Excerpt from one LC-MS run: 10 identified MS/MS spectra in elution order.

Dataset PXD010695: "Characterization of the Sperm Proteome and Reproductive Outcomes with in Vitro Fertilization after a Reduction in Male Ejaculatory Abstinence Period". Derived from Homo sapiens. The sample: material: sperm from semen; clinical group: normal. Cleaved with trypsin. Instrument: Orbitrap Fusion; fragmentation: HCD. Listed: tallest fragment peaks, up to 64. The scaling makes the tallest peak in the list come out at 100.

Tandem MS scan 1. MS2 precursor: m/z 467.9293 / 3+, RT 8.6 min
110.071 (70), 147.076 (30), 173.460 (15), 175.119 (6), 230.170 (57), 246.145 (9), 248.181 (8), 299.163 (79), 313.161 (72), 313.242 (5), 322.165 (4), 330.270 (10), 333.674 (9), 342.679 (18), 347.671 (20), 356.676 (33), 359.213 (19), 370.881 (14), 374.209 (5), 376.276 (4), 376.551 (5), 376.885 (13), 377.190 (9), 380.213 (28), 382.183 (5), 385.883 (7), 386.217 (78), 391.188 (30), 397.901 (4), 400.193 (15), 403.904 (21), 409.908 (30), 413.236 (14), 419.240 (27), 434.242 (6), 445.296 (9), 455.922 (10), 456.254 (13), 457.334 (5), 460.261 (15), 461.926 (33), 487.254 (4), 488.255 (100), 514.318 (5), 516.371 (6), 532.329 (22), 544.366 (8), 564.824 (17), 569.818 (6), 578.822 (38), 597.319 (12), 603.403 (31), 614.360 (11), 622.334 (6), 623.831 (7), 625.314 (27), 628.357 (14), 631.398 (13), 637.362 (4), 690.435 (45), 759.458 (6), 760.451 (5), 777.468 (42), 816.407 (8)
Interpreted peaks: 147.076 [y1 +Q] | 246.145 [y2 +V] | 603.403 [y3 +K(+229.16)] | 690.435 [y4 +S] | 777.468 [y5 +S] | 359.213 [b1 +(+229.16)-E] | 488.255 [b2 +E] | 625.314 [b3 +H] | 313.161 [b3^2] | 356.676 [b4^2 +S] | 400.193 [b5^2 +S] | 578.822 [b6^2 +K(+229.16)] | 628.357 [b7^2 +V] | 759.458 [y5-H2O] | 347.671 [b4-H2O^2] | 391.188 [b5-H2O^2] | 569.818 [b6-H2O^2] | 460.261 [a2] | 597.319 [a3] | 461.926 [p-H2O^3] | 445.296 [internal SK(+229.16)] | 457.334 [internal K(+229.16)V] | 514.318 [internal SSK(+229.16)-H2O] | 532.329 [internal SSK(+229.16)] | 544.366 [internal SK(+229.16)V] | 631.398 [internal SSK(+229.16)V] | 110.071 [imm. H] | 230.170 [tag ion]
Putative peptide: (+229.16)-EEHSSK(+229.16)VQ
Estimated confidence: 0.99
Calculated monoisotopic mass: 1400.7665 Da
Bonds covered: 7 of 7
From protein: Semenogelin-1 (SEMG1, P04279)
Position in protein: 228-235
Observed mass: 1400.766 Da

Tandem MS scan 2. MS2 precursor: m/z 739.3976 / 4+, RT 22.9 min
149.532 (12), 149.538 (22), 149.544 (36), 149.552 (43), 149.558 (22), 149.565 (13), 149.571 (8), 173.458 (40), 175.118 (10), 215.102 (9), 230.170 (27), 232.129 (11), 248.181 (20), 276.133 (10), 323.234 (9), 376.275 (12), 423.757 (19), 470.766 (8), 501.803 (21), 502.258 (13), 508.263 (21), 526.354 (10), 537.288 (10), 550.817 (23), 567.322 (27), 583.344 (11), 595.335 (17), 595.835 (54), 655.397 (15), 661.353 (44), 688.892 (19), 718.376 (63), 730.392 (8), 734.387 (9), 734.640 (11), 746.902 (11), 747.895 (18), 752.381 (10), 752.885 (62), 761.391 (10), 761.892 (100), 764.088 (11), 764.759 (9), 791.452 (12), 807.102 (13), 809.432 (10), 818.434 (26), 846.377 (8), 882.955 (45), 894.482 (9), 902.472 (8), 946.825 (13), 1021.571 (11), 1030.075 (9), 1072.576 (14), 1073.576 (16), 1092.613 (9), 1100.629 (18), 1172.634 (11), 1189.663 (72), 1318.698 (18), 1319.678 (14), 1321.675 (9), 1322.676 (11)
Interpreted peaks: 232.129 [y2 +NV] | 1021.571 [y7] | 1092.613 [y8 +A] | 1189.663 [y9 +P] | 595.335 [y9^2] | 1318.698 [y10 +E] | 423.757 [b4^2] | 501.803 [b6^2 +GV] | 567.322 [b7^2 +M] | 595.835 [b8^2 +G] | 661.353 [b9^2 +M] | 718.376 [b10^2 +N] | 761.892 [b11^2 +S] | 818.434 [b12^2 +I] | 882.955 [b13^2 +E] | 764.088 [b16^3 +PAK(+229.16)] | 807.102 [b17^3 +E] | 215.102 [y2-NH3] | 752.885 [b11-H2O^2] | 809.432 [b12-H2O^2] | 734.640 [p-H2O^4] | 526.354 [internal PAK(+229.16)] | 655.397 [internal EPAK(+229.16)] | 230.170 [tag ion]
Putative peptide: (+229.16)-SGK(+229.16)DGVMGMNSIEPAK(+229.16)ETTTNV as its M+1 isotope
Estimated confidence: 0.99
Calculated monoisotopic mass: 2952.5505 Da
Bonds covered: 14 of 21
From protein: Solute carrier family 2, facilitated glucose transporter member 14 (SLC2A14, Q8TDB8)
Position in protein: 499-520
Observed mass: 2953.561 Da (M+1 peak)

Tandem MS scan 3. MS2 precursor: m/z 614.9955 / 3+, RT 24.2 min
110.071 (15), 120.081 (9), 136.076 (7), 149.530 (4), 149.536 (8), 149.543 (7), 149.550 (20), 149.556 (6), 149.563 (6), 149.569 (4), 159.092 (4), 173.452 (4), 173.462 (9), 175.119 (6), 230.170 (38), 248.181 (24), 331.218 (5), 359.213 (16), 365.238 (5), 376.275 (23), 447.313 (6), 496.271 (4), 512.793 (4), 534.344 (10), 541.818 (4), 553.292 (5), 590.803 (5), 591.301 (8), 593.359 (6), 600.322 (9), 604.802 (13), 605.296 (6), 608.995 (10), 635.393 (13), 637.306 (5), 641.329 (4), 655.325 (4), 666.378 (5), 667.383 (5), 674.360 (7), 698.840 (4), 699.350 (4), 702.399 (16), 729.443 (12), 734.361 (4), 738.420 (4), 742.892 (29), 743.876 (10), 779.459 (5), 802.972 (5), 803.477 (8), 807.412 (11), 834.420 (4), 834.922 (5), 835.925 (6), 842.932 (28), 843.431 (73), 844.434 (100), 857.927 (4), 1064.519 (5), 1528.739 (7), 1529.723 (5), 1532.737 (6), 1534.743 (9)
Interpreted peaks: 376.275 [y1 +K(+229.16)] | 447.313 [y2 +A] | 534.344 [y3 +S] | 635.393 [y4 +T] | 1064.519 [y7 +FME(+21.98)] | 674.360 [y10^2 +GLI] | 742.892 [y11^2 +H] | 359.213 [b1 +(+229.16)-E] | 496.271 [b2 +H] | 553.292 [b3 +G] | 666.378 [b4 +L] | 779.459 [b5 +I] | 604.802 [b8^2 +FME(+21.98)] | 655.325 [b9^2 +T] | 698.840 [b10^2 +S] | 734.361 [b11^2 +A] | 331.218 [a1] | 608.995 [p-H2O^3] | 110.071 [imm. H] | 120.081 [imm. F] | 230.170 [tag ion]
Putative peptide: (+229.16)-EHGLIFMETSAK(+229.16) with a sodium ion in place of a proton (+21.982 Da); the site is not settled
Estimated confidence: 0.90
Observed mass: 1841.965 Da

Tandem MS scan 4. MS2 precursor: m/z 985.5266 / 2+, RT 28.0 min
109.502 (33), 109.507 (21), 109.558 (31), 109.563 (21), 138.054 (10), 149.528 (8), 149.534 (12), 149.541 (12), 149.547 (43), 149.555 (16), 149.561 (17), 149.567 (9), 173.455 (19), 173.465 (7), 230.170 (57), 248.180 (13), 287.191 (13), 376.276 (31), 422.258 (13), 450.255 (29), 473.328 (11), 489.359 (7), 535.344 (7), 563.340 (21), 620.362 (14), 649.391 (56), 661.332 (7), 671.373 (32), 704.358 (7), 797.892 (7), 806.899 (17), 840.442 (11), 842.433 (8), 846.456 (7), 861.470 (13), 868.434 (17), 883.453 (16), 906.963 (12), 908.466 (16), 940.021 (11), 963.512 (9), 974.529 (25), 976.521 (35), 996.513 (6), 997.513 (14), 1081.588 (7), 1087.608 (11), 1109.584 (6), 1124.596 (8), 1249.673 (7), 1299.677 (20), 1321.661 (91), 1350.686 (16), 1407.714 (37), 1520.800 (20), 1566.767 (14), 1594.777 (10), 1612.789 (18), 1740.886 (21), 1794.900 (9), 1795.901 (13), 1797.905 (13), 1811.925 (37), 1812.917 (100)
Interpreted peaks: 376.276 [y1 +K(+229.16)] | 489.359 [y2 +L] | 649.391 [y3 +C(+57.02)] | 883.453 [y5 +PD(+21.98)] | 1124.596 [y7 +QL] | 1350.686 [y9 +PE] | 1407.714 [y10 +G] | 704.358 [y10^2] | 1520.800 [y11 +L] | 842.433 [y12^2 +Y] | 287.191 [b1 +(+229.16)-G] | 450.255 [b2 +Y] | 563.340 [b3 +L] | 620.362 [b4 +G] | 846.456 [b6 +PE] | 1087.608 [b8 +QL] | 1321.661 [b10 +PD(+21.98)] | 1594.777 [b12 +C(+57.02)L] | 422.258 [a2] | 535.344 [a3] | 976.521 [p-H2O^2] | 230.170 [tag ion]
Putative peptide: (+229.16)-GYLGPEQLPDC(+57.02)LK(+229.16) plus a sodium ion in place of a proton (+21.982 Da), site not determined
Estimated confidence: 0.90
From protein: Malate dehydrogenase, mitochondrial (MDH2, P40926)
Position in protein: 79-91
Observed mass: 1969.039 Da

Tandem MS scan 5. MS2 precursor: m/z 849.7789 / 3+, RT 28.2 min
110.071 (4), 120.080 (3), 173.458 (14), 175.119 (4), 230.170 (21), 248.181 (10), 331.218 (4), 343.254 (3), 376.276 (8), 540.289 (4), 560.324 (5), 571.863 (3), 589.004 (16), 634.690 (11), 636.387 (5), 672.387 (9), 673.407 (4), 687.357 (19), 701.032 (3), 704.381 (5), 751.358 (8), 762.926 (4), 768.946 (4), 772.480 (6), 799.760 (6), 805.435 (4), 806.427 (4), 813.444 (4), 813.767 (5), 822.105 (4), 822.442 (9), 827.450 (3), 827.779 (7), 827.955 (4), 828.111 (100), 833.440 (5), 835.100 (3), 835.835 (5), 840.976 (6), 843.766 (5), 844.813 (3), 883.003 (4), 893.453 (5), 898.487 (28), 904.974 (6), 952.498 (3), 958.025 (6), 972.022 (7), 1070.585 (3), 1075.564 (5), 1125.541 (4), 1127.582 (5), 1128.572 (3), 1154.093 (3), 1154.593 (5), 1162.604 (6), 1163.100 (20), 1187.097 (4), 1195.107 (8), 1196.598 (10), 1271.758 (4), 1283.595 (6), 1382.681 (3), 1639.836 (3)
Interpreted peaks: 175.119 [y1 +R] | 751.358 [y6] | 331.218 [b1 +(+229.16)-T] | 560.324 [b4 +AGT] | 673.407 [b5 +I] | 833.440 [b6 +C(+57.02)] | 1075.564 [b8 +LE] | 840.976 [b11^2 +TFK(+229.16)] | 898.487 [b12^2 +D] | 972.022 [b13^2 +F] | 540.289 [y5-CH4SO] | 687.357 [y6-CH4SO] | 828.111 [p-CH4SO^3] | 843.766 [p-NH3^3] | 120.080 [imm. F] | 230.170 [tag ion]
Putative peptide: (+229.16)-TAGTIC(+57.02)LETFK(+229.16)DFPQM(+15.99)GR as its M+1 isotope
Estimated confidence: 0.99
Calculated monoisotopic mass: 2545.3075 Da
Bonds covered: 9 of 17
Observed mass: 2546.315 Da (M+1 peak)

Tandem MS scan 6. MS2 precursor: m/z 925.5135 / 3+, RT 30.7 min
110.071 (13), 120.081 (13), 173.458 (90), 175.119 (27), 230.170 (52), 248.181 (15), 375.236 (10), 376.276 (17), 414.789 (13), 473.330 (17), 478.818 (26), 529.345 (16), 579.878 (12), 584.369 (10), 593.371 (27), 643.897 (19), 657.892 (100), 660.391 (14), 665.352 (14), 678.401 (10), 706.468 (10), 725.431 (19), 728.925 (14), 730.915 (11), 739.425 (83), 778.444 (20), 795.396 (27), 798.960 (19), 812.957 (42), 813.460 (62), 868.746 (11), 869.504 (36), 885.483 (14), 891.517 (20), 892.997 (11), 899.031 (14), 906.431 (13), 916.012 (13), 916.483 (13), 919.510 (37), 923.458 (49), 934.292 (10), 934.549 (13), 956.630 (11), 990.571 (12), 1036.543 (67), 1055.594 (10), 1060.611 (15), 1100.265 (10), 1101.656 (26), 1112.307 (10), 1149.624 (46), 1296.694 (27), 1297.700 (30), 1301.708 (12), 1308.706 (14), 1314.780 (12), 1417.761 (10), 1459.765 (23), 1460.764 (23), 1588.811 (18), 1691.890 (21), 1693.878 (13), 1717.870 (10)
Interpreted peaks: 175.119 [y1 +R] | 375.236 [y3 +SL] | 795.396 [y6 +YQE] | 923.458 [y7 +Q] | 1036.543 [y8 +I] | 1149.624 [y9 +I] | 1296.694 [y10 +F] | 1459.765 [y11 +Y] | 1588.811 [y12 +E] | 414.789 [b3^2 +(+229.16)-K(+229.16)LQ] | 956.630 [b4 +Q] | 478.818 [b4^2] | 529.345 [b5^2 +T] | 593.371 [b6^2 +Q] | 1314.780 [b7 +E] | 657.892 [b7^2] | 739.425 [b8^2 +Y] | 812.957 [b9^2 +F] | 869.504 [b10^2 +I] | 906.431 [y7-NH3] | 584.369 [b6-H2O^2] | 730.915 [b8-NH3^2] | 919.510 [p-NH3^3] | 120.081 [imm. F] | 230.170 [tag ion] | 813.460 [b9^2 isotope] | 1297.700 [y10 isotope] | 1460.764 [y11 isotope]
Putative peptide: (+229.16)-K(+229.16)LQQTQEYFIIQYQESLR as its M+1 isotope
Estimated confidence: 0.99
Calculated monoisotopic mass: 2772.5216 Da
Bonds covered: 12 of 17
Observed mass: 2773.519 Da (M+1 peak)

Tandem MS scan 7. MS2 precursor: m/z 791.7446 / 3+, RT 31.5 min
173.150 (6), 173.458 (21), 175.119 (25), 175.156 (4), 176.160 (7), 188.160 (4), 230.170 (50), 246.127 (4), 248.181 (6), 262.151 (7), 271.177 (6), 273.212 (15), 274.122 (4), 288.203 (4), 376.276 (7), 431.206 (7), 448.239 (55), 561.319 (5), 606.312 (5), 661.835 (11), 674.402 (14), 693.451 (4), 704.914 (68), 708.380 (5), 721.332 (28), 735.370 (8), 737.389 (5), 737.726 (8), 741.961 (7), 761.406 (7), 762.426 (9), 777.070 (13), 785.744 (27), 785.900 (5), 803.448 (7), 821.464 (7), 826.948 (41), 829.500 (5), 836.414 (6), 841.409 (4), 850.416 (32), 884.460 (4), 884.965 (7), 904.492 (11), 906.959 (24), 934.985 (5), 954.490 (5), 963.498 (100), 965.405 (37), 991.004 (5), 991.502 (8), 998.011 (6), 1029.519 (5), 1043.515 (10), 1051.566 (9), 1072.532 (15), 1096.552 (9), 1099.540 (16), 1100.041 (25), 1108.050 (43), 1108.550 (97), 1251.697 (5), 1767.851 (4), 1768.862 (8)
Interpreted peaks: 175.119 [y1 +R] | 288.203 [y2 +L] | 561.319 [y4 +LC(+57.02)] | 674.402 [y5 +I] | 803.448 [y6 +E] | 904.492 [y7 +T] | 1051.566 [y8 +F] | 704.914 [y9^2 +K(+229.16)] | 762.426 [y10^2 +D] | 826.948 [y11^2 +E] | 884.460 [y12^2 +D] | 934.985 [y13^2 +T] | 448.239 [b1 +(+229.16)-W(+31.99)] | 606.312 [b3 +GT] | 721.332 [b4 +D] | 965.405 [b6 +ED] | 661.835 [b7^2 +K(+229.16)] | 735.370 [b8^2 +F] | 785.900 [b9^2 +T] | 850.416 [b10^2 +E] | 906.959 [b11^2 +I] | 963.498 [b12^2 +L] | 1043.515 [b13^2 +C(+57.02)] | 271.177 [y2-NH3] | 431.206 [y3-NH3] | 841.409 [b10-H2O^2] | 954.490 [b12-H2O^2] | 785.744 [p-H2O^3] | 246.127 [internal LC(+57.02)-CO] | 274.122 [internal LC(+57.02)] | 230.170 [tag ion] | 884.965 [y12^2 isotope]
Putative peptide: (+229.16)-W(+31.99)GTDEDK(+229.16)FTEILC(+57.02)LR
Estimated confidence: 0.90
Calculated monoisotopic mass: 2372.2088 Da
Bonds covered: 14 of 14
From protein: Annexin A3 (ANXA3, P12429)
Position in protein: 190-204
Observed mass: 2372.212 Da

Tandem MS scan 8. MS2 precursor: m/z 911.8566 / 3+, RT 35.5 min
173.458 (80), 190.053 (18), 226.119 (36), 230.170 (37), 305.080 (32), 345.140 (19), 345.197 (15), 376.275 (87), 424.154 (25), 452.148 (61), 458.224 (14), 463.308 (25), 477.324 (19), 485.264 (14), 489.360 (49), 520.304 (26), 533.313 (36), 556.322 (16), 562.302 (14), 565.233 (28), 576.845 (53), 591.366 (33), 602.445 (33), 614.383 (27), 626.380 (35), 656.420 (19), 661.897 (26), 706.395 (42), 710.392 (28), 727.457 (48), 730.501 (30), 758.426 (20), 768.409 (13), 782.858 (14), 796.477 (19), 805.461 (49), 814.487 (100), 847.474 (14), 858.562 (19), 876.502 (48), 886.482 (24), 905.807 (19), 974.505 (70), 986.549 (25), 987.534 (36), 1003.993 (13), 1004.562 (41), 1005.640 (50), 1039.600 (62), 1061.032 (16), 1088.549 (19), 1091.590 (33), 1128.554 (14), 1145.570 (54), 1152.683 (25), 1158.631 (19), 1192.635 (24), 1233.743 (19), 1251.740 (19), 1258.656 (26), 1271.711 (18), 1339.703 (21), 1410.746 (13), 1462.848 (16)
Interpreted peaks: 376.275 [y1 +K(+229.16)] | 463.308 [y2 +S] | 591.366 [y3 +Q] | 706.395 [y4 +D] | 805.461 [y5 +V] | 876.502 [y6 +A] | 1004.562 [y7 +Q] | 1091.590 [y8 +S] | 1192.635 [y9 +T] | 1339.703 [y10 +F] | 1410.746 [y11 +A] | 847.474 [y14^2 +IVA] | 656.420 [b4] | 727.457 [b5 +A] | 814.487 [b6 +S] | 1039.600 [b8 +PQ] | 1152.683 [b9 +I] | 1251.740 [b10 +V] | 986.549 [y7-H2O] | 987.534 [y7-NH3] | 796.477 [b6-H2O] | 1233.743 [b10-H2O] | 226.119 [internal PQ] | 230.170 [tag ion]
Putative peptide: (+229.16)-LEALASPQIVAAFTSQAVDQSK(+229.16) as its M+1 isotope
Estimated confidence: 0.90
Calculated monoisotopic mass: 2731.5162 Da
Bonds covered: 17 of 21
From protein: Conserved oligomeric Golgi complex subunit 7 (COG7, P83436)
Position in protein: 184-205
Observed mass: 2732.548 Da (M+1 peak)

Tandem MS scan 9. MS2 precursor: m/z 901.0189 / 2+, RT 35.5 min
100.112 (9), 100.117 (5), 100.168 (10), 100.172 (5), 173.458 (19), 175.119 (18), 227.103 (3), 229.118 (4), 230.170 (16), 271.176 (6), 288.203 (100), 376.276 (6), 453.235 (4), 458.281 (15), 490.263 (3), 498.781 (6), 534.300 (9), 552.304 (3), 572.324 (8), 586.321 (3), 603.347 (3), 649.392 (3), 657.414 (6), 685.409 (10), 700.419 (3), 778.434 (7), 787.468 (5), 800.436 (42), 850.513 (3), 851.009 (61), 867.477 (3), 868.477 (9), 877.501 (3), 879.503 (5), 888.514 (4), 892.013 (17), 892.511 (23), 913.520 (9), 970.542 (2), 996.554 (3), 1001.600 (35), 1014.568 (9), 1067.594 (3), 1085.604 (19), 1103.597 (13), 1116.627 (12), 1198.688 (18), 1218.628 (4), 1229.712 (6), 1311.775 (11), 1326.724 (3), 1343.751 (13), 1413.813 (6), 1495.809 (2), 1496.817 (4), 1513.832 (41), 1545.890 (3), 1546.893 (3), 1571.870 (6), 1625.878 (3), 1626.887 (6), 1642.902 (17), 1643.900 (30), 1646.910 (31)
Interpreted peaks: 175.119 [y1 +R] | 288.203 [y2 +L] | 490.263 [y4 +SD] | 603.347 [y5 +I] | 787.468 [y7 +AI] | 888.514 [y8 +T] | 1001.600 [y9 +L] | 1116.627 [y10 +D] | 1229.712 [y11 +I] | 1343.751 [y12 +N] | 458.281 [b1 +(+229.16)-K(+100.02)] | 572.324 [b2 +N] | 685.409 [b3 +I] | 800.436 [b4 +D] | 913.520 [b5 +L] | 1014.568 [b6 +T] | 1085.604 [b7 +A] | 1198.688 [b8 +I] | 1311.775 [b9 +I] | 1513.832 [b11 +SD] | 271.176 [y2-NH3] | 586.321 [y5-NH3] | 1326.724 [y12-NH3] | 996.554 [b6-H2O] | 498.781 [b6-H2O^2] | 1067.594 [b7-H2O] | 534.300 [b7-H2O^2] | 1495.809 [b11-H2O] | 1496.817 [b11-NH3] | 657.414 [a3] | 892.013 [p-H2O^2] | 892.511 [p-NH3^2] | 229.118 [internal ID] | 230.170 [tag ion]
Putative peptide: (+229.16)-K(+100.02)NIDLTAIISDLR
Estimated confidence: 0.90
Calculated monoisotopic mass: 1800.0196 Da
Bonds covered: 11 of 12
From protein: Outer dense fiber protein 2 (ODF2, Q5BJF6)
Position in protein: 623-635
Observed mass: 1800.023 Da

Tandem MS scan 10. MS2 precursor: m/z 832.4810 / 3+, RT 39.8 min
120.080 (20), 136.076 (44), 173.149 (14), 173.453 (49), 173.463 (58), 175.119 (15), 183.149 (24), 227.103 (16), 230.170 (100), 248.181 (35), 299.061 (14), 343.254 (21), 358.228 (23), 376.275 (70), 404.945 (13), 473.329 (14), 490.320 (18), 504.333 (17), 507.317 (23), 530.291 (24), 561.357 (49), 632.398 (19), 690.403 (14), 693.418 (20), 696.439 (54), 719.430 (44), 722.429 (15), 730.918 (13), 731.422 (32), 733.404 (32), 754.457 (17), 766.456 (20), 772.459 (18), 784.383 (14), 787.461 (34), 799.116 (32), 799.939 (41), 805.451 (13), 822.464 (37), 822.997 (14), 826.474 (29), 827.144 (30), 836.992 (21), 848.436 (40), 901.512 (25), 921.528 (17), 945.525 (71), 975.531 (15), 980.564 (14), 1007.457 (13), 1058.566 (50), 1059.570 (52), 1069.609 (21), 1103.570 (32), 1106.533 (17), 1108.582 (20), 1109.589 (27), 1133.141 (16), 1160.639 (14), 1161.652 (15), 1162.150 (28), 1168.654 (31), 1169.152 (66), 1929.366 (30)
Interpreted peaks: 376.275 [y1 +K(+229.16)] | 507.317 [y2 +M] | 693.418 [y4 +SV] | 822.464 [y5 +E] | 921.528 [y6 +V] | 696.439 [y8^2 +K(+229.16)L] | 358.228 [b1 +(+229.16)-Q] | 1103.570 [b8] | 730.918 [b9^2 +K(+229.16)] | 787.461 [b10^2 +L] | 836.992 [b11^2 +V] | 901.512 [b12^2 +E] | 826.474 [p-NH3^3] | 120.080 [imm. F] | 230.170 [tag ion] | 731.422 [b9^2 isotope]
Putative peptide: (+229.16)-QANGQFIDK(+229.16)LVESVMK(+229.16) as its M+1 isotope
Estimated confidence: 0.99
Calculated monoisotopic mass: 2493.4234 Da
Bonds covered: 8 of 15
From protein: A-kinase anchor protein 4 (AKAP4, Q5JQC9)
Position in protein: 691-706
Observed mass: 2494.421 Da (M+1 peak)